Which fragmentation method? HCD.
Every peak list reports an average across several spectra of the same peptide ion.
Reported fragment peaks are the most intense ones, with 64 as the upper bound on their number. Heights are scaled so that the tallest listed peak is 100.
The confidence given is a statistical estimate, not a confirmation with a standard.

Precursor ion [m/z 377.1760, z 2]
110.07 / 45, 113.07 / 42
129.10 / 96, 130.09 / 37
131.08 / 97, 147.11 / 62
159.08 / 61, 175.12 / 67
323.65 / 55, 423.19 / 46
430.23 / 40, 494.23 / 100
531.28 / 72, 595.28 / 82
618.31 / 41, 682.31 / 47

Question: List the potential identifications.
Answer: ASTAM(ox)EK
ID confidence: 99%

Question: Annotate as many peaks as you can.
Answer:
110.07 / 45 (n/a), 113.07 / 42 (n/a)
129.10 / 96 (y1-18), 130.09 / 37 (y1-17)
131.08 / 97 (a2), 147.11 / 62 (y1)
159.08 / 61 (b2), 175.12 / 67 (n/a)
323.65 / 55 (n/a), 423.19 / 46 (y3)
430.23 / 40 (y4-64), 494.23 / 100 (y4)
531.28 / 72 (y5-64), 595.28 / 82 (y5)
618.31 / 41 (y6-64), 682.31 / 47 (y6)

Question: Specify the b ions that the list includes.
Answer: b2.

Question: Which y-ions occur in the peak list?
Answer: y1, y3, y4, y5 and y6.

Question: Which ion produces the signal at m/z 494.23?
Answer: Peak at m/z 494.23, assigned y4: the last 4 residues (AMEK), charge 1+.